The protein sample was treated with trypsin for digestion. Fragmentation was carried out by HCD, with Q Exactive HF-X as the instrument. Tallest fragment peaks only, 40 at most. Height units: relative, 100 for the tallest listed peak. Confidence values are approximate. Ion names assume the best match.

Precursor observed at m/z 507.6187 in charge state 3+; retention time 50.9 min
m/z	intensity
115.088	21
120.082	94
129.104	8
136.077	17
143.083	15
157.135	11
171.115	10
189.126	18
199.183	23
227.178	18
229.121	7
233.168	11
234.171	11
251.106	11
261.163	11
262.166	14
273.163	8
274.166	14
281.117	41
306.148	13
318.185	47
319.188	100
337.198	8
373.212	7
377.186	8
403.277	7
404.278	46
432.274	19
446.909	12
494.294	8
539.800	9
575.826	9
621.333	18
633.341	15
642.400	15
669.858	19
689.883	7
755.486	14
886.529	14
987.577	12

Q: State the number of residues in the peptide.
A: Residues: 13.

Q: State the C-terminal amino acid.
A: Lysine [K].

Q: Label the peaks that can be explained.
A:
ion	m/z
y3 +PEK	373.21
y5 +LR	642.40
y6 +I	755.49
y7 +M	886.53
y8 +T	987.58
y8^2	494.29
y9^2 +Y	575.83
y10^2 +D	633.34
y11^2 +L	689.88
b2 +AA	143.08
y1-H2O	129.10
a2	115.09
Y immonium	136.08

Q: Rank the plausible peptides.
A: AALDYTMILRPEK (secure)

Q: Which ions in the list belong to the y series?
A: y3, y5, y6, y7, y8, y9, y10 and y11.

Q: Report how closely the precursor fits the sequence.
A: Taking 507.6096 as the calculated m/z, the error equals +18.0 ppm.

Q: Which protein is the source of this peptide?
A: Fructokinase (KII88_01865, A0AB35FY96, Leuconostoc gelidum), residues 216 to 228 (shared; other genes: 1).

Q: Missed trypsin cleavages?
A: It has none.